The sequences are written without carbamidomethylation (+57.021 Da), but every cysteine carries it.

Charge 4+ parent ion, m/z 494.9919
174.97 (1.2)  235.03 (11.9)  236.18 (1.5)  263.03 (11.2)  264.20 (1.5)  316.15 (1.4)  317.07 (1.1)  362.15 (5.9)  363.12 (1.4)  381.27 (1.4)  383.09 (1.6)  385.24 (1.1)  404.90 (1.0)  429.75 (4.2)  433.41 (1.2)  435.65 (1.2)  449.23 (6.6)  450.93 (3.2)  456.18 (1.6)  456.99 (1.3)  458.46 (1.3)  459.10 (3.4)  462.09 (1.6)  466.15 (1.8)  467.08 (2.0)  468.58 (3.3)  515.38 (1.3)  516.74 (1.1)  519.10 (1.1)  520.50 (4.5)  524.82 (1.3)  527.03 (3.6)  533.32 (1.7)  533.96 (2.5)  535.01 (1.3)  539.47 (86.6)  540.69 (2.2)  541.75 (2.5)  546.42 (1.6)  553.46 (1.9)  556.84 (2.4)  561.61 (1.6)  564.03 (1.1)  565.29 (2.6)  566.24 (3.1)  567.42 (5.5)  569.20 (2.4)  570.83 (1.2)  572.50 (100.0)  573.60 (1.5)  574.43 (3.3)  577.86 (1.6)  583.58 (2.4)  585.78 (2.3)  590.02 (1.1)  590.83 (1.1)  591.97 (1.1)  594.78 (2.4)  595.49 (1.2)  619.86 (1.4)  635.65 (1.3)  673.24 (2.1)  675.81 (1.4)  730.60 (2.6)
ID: DFVGVDGVGHYPSKASEGR
Est. probability: 99%
Molecular formula: C86H129N25O29 | Theoretical neutral mass: 1975.9388 Da | Mass error: -0.2 ppm | Explained intensity: 66% | Cleavages seen: 4 of 18 | Species: Schizosaccharomyces pombe | Order not shown by the fragments: D1-F2, G4-V8, H10-R19
Peak identities: 235.03 = a2, 263.03 = b2, 362.15 = b3, 363.12 = b3 isotope, 539.47 = y16+++, 566.24 = y10++, 572.50 = y17+++, 594.78 = y11++

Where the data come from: Taxon: Schizosaccharomyces pombe OY26. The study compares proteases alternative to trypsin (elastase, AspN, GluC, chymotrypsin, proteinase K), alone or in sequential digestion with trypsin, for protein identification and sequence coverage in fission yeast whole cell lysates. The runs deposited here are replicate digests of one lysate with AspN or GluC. Recorded for this sample: strain: oy26; material: whole cell lysate; extract: in-gel digest with AspN. Enzyme used for proteolysis: Asp-N. For these measurements the instrument was LTQ Orbitrap Elite and fragmentation was done by CID. Fragment masses are of low resolution, good to about 0.5 m/z.